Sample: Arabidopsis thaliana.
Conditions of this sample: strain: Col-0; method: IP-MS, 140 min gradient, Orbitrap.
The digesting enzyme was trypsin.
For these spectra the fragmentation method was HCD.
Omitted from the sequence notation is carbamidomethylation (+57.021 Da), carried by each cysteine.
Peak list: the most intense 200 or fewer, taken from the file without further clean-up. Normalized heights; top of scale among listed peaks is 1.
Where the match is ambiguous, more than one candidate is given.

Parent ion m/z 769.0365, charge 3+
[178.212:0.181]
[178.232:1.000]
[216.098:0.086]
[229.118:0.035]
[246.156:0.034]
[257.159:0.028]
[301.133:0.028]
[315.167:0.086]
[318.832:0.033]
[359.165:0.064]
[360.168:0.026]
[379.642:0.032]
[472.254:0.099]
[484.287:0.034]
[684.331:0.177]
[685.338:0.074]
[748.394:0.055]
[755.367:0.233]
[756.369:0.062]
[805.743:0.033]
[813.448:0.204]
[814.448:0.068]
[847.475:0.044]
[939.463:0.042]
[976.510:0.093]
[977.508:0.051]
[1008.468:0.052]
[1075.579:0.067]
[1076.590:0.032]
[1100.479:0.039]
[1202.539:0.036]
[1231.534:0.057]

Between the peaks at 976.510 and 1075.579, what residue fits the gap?
Here the gap is 99.069, a match for valine (V) with its residue mass of 99.068.

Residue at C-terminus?
K = lysine.

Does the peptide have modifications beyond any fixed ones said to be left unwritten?
No reportable modification.

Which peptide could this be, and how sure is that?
{"RSDIPDAPSCMVEVTYHLSK": "almost certain, 99%"}

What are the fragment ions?
* 359.165 = b3
* 360.168 = b3 isotope
* 472.254 = b4
* 484.287 = y4
* 684.331 = b6
* 685.338 = b6 isotope
* 748.394 = y6
* 755.367 = b7
* 756.369 = b7 isotope
* 847.475 = y7
* 939.463 = b9
* 976.510 = y8
* 977.508 = y8 isotope
* 1075.579 = y9
* 1076.590 = y9 isotope

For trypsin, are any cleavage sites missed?
Yes; the enzyme missed 1, after R1.